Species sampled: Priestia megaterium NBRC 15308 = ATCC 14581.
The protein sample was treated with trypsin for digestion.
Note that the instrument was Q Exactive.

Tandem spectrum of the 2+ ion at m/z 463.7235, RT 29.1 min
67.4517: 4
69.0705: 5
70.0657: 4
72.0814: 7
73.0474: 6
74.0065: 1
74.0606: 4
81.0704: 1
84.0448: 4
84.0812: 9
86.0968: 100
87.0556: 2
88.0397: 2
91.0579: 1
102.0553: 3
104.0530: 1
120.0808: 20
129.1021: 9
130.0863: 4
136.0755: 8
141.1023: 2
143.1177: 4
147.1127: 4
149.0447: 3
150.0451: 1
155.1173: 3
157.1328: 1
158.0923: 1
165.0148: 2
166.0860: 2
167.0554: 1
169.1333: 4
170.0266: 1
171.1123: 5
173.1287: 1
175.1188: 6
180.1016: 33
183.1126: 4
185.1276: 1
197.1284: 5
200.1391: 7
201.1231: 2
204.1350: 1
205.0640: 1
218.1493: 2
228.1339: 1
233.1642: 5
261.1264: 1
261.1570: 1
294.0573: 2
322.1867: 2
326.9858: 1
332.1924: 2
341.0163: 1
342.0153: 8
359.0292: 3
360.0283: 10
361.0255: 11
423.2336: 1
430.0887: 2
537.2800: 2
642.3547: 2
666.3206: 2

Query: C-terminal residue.
Arginine, i.e. R.

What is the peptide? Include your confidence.
LM(+15.99)ENTFR
ID confidence: confident, 99%

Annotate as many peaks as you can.
imm T = 74.0606 | imm E-H2O = 84.0448 | imm L/I = 86.0968 | imm N = 87.0556 | imm E = 102.0553 | imm M = 104.0530 | imm F = 120.0808 | y1-NH3 = 158.0923 | y1 = 175.1188 | b2-CH4SO = 197.1284 | b2 = 261.1264 | y2 = 322.1867 | y3 = 423.2336 | y4 = 537.2800 | y5 = 666.3206